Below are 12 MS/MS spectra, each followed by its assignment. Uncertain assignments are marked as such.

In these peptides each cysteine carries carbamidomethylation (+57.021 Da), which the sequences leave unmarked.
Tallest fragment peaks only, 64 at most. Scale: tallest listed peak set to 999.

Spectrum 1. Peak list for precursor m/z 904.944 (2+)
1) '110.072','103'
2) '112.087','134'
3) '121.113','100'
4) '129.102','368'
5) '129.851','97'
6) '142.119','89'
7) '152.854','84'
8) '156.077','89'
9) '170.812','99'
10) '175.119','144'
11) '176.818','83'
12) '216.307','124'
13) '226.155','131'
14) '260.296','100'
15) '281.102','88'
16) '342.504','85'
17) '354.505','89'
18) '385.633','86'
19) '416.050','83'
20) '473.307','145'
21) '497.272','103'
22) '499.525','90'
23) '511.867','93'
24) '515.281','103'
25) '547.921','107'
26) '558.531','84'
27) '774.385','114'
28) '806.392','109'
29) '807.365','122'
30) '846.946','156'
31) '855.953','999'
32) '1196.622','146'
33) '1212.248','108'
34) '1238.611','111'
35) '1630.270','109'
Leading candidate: none found
Observed mass: 1807.873 Da

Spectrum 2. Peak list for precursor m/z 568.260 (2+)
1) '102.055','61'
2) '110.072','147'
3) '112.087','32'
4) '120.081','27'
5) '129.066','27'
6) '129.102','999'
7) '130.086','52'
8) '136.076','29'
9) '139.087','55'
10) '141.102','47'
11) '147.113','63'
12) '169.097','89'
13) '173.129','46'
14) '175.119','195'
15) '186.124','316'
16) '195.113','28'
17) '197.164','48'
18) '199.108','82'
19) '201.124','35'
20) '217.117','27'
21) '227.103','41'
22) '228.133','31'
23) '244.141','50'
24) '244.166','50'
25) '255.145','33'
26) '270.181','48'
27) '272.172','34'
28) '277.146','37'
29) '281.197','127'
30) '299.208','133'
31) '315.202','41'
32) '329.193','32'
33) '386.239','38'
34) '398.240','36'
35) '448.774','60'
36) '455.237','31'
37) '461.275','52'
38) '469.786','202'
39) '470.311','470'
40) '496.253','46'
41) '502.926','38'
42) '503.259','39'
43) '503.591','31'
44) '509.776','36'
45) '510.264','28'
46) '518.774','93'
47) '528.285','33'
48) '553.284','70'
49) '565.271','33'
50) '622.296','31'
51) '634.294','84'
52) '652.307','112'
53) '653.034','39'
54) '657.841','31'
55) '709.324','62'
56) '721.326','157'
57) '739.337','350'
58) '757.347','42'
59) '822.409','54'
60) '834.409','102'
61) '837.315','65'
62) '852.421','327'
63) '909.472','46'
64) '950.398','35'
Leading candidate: GKLSSS[Phospho]FSSR, probability 50% / GKLSS[Phospho]SFSSR, probability 20% / GKLSSSFSS[Phospho]R, probability 20%
Too few site-determining ions to place the modification firmly.
Taxon: Homo sapiens
Observed mass: 1134.505 Da
Assigned peaks, assuming the first: 112.087 [immonium R-NH3]; 120.081 [immonium F]; 169.097 [b2-NH3+]; 175.119 [y1+]; 186.124 [b2+]; 228.133 [b5-H2O++]; 244.141 [y2-H2O+]; 281.197 [b3-H2O+]; 299.208 [b3+]; 386.239 [b4+]; 496.253 [y4+]; 565.271 [y5-H3PO4+]; 652.307 [y6-H3PO4+]; 739.337 [y7-H3PO4+]; 837.315 [y7+]; 852.421 [y8-H3PO4+]; 950.398 [y8+]

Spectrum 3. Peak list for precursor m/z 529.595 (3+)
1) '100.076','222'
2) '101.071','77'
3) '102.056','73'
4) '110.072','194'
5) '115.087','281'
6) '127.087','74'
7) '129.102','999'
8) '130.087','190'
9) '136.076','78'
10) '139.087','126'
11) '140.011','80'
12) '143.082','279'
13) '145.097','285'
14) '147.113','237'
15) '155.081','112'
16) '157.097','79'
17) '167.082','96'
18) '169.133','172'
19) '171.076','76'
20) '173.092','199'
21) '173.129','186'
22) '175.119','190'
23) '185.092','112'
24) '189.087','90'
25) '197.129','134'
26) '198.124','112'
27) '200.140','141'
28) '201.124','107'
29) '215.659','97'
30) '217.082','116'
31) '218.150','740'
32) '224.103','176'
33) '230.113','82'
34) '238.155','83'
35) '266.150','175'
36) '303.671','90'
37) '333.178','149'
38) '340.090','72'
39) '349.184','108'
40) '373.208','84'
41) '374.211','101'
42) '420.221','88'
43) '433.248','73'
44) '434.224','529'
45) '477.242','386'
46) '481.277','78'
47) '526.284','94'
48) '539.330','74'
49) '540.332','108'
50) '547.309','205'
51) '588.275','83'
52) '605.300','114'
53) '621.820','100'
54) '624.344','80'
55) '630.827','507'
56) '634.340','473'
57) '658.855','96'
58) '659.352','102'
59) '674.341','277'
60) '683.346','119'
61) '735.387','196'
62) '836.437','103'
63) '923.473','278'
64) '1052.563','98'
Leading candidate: ATS[Phospho]PVKSTTSITDAK, probability 98%
Taxon: Homo sapiens
Observed mass: 1585.763 Da
Assigned peaks: 129.102 [y1-H2O+]; 130.087 [y1-NH3+]; 145.097 [a2+]; 147.113 [y1+]; 155.081 [b2-H2O+]; 173.092 [b2+]; 200.140 [y2-H2O+]; 201.124 [y2-NH3+]; 218.150 [y2+]; 333.178 [y3+]; 340.090 [b3+]; 434.224 [y4+]; 526.284 [y10++]; 547.309 [y5+]; 624.344 [y12++]; 634.340 [y6+]; 658.855 [y13-H3PO4++]; 659.352 [y13-H3PO4++ iso1]; 735.387 [y7+]; 836.437 [y8+]; 923.473 [y9+]

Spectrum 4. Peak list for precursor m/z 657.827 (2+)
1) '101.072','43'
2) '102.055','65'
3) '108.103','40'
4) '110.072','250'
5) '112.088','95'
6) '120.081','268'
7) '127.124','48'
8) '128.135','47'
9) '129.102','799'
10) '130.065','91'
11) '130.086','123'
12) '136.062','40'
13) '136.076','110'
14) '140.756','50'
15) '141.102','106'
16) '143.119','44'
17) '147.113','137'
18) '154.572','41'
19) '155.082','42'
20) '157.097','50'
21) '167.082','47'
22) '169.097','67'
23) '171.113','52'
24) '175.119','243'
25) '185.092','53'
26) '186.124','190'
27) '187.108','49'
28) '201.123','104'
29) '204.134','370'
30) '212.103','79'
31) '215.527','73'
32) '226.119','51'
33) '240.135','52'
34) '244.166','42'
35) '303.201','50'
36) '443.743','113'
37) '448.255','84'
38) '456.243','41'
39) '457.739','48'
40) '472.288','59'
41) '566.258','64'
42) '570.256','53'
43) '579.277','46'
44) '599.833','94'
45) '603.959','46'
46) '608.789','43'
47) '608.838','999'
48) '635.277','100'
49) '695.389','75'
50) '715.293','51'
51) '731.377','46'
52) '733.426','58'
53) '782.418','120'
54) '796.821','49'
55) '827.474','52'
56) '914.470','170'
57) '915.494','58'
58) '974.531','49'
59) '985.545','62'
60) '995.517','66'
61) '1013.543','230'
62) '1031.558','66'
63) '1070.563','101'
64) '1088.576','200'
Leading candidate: KGGPGSTLS[Phospho]FVGK, probability 50% / KGGPGST[Phospho]LSFVGK, probability 40% / KGGPGS[Phospho]TLSFVGK, probability 10%
Too few site-determining ions to place the modification firmly.
Taxon: Homo sapiens
Observed mass: 1313.639 Da
Assigned peaks, assuming the first: 120.081 [immonium F]; 129.102 [y1-H2O+]; 130.086 [y1-NH3+]; 147.113 [y1+]; 155.082 [internal GP]; 157.097 [internal VG]; 169.097 [b2-NH3+]; 186.124 [b2+]; 187.108 [y2-NH3+]; 204.134 [y2+]; 212.103 [internal GGP]; 226.119 [b3-NH3+]; 303.201 [y3+]; 456.243 [internal PGSTL]; 457.739 [b10-H3PO4++]; 608.838 [precursor-H3PO4++]; 733.426 [y7-H3PO4+]; 914.470 [b10-H3PO4+]; 974.531 [y10-H3PO4+]; 1013.543 [b11-H3PO4+]; 1031.558 [y11-H3PO4+]; 1070.563 [b12-H3PO4+]; 1088.576 [y12-H3PO4+]

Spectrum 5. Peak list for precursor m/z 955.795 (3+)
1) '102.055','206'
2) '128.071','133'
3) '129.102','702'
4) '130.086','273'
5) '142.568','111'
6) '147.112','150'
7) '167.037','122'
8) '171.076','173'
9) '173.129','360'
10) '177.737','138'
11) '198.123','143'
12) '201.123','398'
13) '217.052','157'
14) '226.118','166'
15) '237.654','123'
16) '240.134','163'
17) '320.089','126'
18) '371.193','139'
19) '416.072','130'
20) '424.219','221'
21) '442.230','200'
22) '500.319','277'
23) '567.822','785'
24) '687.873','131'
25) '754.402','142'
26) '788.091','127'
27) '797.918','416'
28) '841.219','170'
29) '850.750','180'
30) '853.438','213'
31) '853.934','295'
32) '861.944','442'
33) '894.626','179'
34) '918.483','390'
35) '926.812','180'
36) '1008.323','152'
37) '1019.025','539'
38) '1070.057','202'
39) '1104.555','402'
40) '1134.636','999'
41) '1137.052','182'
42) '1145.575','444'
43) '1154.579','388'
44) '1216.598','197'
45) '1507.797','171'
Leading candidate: no reliable match
Observed mass: 2864.363 Da

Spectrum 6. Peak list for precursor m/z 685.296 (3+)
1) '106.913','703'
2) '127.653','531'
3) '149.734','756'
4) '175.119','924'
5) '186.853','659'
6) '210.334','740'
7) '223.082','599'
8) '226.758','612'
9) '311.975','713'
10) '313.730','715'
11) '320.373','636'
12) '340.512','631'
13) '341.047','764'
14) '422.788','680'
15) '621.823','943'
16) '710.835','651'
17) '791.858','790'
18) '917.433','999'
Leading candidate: none found
Observed mass: 2052.866 Da

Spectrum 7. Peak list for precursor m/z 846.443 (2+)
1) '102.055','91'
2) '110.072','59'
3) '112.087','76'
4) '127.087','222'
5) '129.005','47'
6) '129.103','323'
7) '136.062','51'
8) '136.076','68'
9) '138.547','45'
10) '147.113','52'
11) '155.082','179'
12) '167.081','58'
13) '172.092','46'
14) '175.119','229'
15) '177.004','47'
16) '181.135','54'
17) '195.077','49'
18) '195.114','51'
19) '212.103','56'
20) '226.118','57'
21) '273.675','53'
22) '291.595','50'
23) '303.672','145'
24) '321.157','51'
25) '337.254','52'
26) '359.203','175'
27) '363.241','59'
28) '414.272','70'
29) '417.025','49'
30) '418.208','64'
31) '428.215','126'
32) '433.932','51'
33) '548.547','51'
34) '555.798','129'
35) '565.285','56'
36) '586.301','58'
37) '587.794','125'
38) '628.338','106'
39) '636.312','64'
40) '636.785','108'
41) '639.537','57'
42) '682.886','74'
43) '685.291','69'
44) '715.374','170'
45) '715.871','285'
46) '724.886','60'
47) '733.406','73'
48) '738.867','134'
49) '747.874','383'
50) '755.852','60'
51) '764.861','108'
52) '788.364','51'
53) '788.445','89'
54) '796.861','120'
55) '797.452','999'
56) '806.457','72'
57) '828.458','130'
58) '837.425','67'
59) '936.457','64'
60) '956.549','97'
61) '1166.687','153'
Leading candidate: KTES[Phospho]PIKLSPATPSR, probability 90% / KT[Phospho]ESPIKLSPATPSR, probability 5%
Too few site-determining ions to place the modification firmly.
Taxon: Homo sapiens
Observed mass: 1690.871 Da
Assigned peaks, assuming the first: 102.055 [immonium E]; 112.087 [immonium R-NH3]; 175.119 [y1+]; 428.215 [b4-H3PO4+]; 628.338 [y6+]; 682.886 [y13-H3PO4++]; 715.374 [y7+]; 715.871 [b13++]; 733.406 [y14-H3PO4++]; 797.452 [precursor-H3PO4++]; 828.458 [y8+]; 837.425 [precursor-H2O++]; 956.549 [y9+]; 1166.687 [y11+]

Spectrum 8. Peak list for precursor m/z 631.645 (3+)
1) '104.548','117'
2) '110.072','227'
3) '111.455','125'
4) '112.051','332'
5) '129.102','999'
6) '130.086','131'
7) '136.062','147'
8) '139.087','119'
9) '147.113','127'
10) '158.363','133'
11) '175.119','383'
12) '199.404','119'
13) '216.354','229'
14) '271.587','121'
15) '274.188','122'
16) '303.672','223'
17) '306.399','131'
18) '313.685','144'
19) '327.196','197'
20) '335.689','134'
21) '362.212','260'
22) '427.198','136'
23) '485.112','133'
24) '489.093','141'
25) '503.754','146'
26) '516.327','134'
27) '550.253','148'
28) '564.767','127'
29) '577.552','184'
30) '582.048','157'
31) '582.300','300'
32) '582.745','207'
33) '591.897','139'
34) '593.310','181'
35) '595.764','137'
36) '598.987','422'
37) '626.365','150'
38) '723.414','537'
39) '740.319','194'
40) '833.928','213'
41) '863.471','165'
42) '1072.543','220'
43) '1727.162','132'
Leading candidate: none found
Observed mass: 1891.913 Da

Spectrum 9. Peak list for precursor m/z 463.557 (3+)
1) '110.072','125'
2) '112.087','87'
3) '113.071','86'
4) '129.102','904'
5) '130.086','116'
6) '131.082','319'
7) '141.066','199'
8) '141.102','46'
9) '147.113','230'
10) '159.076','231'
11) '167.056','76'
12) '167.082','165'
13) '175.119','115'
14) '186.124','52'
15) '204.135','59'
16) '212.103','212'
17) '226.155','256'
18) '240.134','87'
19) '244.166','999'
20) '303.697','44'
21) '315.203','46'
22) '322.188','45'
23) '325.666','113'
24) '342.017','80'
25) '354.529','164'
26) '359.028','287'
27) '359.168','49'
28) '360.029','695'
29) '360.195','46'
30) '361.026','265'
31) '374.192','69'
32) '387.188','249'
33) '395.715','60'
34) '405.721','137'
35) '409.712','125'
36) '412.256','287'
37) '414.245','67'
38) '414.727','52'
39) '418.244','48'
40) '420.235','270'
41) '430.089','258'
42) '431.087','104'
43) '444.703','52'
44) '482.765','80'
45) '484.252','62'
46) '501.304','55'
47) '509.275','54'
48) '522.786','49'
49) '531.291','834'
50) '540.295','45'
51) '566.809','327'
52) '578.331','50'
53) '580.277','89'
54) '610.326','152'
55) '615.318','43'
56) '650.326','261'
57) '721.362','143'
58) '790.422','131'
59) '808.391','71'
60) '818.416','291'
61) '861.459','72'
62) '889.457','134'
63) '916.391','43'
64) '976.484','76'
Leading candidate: ASAPERTPS[Phospho]PAPK, probability 60% / ASAPERT[Phospho]PSPAPK, probability 40%
Too few site-determining ions to place the modification firmly.
Taxon: Homo sapiens
Observed mass: 1387.649 Da
Assigned peaks, assuming the first: 112.087 [immonium R-NH3]; 129.102 [y1-H2O+]; 130.086 [y1-NH3+]; 131.082 [a2+]; 141.066 [b2-H2O+]; 147.113 [y1+]; 159.076 [b2+]; 212.103 [b3-H2O+]; 226.155 [y2-H2O+]; 244.166 [y2+]; 315.203 [y3+]; 387.188 [y10+++]; 412.256 [y4+]; 418.244 [y8-H3PO4++]; 482.765 [y9-H3PO4++]; 484.252 [internal PERT]; 531.291 [y10-H3PO4++]; 566.809 [y11-H3PO4++]; 578.331 [y6-H3PO4+]; 580.277 [y10++]; 610.326 [y12-H3PO4++]; 976.484 [b10-H3PO4+]

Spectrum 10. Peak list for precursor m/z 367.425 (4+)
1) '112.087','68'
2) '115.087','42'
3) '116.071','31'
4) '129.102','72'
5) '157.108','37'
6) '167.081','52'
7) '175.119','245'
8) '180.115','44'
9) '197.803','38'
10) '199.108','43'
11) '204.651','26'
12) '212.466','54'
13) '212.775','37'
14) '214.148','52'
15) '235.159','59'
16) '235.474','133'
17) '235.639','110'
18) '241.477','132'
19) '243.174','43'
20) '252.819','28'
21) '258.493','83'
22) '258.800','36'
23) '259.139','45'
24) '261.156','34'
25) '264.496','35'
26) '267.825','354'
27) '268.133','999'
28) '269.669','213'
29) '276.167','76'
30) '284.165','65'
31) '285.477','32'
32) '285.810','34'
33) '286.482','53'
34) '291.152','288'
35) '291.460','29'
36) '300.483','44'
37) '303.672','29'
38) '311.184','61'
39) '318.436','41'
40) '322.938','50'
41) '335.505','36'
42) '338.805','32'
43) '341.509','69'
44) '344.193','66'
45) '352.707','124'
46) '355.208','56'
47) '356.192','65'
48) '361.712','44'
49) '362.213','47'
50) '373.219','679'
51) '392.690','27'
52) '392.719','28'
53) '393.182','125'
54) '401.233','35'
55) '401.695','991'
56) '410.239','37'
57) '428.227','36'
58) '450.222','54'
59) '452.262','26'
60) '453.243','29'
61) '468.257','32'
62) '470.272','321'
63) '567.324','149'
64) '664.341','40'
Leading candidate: RRRS[Phospho]PS[Phospho]PPPTR, probability 99%
Taxon: Homo sapiens
Observed mass: 1465.671 Da
Assigned peaks: 112.087 [immonium R-NH3]; 157.108 [b2++]; 175.119 [y1+]; 199.108 [internal PT]; 212.775 [b4+++]; 235.159 [b3++]; 235.639 [y4++]; 259.139 [y2-NH3+]; 269.669 [b4-H3PO4++]; 276.167 [y2+]; 284.165 [y5++]; 355.208 [y3-H2O+]; 356.192 [y3-NH3+]; 373.219 [y3+]; 401.695 [b6-H3PO4++]; 450.222 [b7-H3PO4++]; 452.262 [y4-H2O+]; 453.243 [y4-NH3+]; 470.272 [y4+]; 567.324 [y5+]

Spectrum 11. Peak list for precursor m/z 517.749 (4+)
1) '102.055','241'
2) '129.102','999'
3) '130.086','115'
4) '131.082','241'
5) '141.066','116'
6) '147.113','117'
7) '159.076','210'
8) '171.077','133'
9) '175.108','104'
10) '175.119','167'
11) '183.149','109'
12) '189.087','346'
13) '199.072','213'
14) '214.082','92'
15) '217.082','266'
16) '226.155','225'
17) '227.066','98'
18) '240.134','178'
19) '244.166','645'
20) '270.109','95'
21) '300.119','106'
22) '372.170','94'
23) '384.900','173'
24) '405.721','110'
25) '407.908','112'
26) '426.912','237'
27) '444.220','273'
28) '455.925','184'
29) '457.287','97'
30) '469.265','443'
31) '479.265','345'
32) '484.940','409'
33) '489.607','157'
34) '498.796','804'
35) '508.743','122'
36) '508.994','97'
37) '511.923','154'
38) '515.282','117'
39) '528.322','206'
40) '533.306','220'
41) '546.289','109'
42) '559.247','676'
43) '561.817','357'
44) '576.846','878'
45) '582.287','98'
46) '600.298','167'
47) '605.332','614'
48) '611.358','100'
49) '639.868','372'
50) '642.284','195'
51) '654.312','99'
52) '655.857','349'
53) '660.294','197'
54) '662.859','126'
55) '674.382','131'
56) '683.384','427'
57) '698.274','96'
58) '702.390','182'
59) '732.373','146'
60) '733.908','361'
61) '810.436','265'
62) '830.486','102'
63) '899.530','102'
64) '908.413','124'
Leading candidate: ASEDTTSGS[Phospho]PPKKSSAGPKR, probability 99%
Taxon: Homo sapiens
Observed mass: 2066.967 Da
Assigned peaks: 102.055 [immonium E]; 131.082 [a2+]; 141.066 [b2-H2O+]; 159.076 [b2+]; 175.119 [y1+]; 270.109 [b3-H2O+]; 384.900 [y11+++]; 457.287 [y4+]; 528.322 [y5+]; 576.846 [y11++]; 611.358 [y12-H3PO4++]; 639.868 [y13-H3PO4++]; 683.384 [y14-H3PO4++]; 702.390 [y7+]; 732.373 [y14++]; 733.908 [y15-H3PO4++]; 830.486 [y8+]

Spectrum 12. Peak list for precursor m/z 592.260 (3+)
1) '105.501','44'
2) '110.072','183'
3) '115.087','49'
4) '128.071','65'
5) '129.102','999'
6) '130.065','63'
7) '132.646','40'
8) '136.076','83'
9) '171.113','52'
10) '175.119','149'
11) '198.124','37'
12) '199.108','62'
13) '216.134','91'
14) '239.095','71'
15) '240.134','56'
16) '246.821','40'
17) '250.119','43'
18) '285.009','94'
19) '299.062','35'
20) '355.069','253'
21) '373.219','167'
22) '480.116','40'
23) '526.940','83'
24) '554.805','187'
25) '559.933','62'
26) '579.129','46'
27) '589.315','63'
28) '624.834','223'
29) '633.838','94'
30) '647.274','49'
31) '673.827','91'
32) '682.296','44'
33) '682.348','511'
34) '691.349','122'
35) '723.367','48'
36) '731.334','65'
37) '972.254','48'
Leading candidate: unassigned
Observed mass: 1773.758 Da

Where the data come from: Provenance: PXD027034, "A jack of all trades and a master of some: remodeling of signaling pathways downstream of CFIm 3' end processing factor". The sample was prepared from Homo sapiens. MS instrument: Q Exactive HF.